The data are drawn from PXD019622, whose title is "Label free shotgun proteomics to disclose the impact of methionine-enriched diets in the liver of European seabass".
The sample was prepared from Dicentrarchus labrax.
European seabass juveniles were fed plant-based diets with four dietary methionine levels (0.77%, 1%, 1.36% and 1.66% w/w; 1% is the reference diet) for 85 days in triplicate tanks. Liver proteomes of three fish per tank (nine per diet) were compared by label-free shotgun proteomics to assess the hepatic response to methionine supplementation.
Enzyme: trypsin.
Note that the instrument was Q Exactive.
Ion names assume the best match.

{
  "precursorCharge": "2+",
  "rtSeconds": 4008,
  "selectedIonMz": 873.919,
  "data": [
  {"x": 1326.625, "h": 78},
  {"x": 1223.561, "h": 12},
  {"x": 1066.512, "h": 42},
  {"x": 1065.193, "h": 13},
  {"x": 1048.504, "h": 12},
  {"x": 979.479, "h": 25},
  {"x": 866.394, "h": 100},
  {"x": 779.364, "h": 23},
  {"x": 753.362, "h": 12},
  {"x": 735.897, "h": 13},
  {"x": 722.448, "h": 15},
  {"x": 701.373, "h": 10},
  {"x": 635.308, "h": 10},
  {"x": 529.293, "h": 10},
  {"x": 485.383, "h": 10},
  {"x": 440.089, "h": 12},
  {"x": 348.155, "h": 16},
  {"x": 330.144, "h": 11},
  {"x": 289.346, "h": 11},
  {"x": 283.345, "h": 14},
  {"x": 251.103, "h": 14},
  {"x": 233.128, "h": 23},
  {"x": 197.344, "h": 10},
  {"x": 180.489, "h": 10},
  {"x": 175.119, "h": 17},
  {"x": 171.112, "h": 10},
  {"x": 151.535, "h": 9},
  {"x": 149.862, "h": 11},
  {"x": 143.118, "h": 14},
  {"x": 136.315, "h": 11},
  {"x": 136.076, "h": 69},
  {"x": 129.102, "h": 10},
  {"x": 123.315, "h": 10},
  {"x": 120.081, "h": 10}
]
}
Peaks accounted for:
175.119 y1
635.308 y7
779.364 y9
866.394 y10
979.479 y11
1066.512 y12
1326.625 y14
171.112 b2
1048.504 y12-H2O
143.118 a2
251.103 YS internal
330.144 YSP-H2O internal
348.155 YSP internal
136.076 imm Y
Suggested sequence: GLYSPYSISGSGSATGSR (confidence 0.90)
Mods: none | Monoisotopic mass: 1745.8220 Da | Matched intensity: 65% | Bond coverage: 8 of 17 | Neutral mass: 1745.823 Da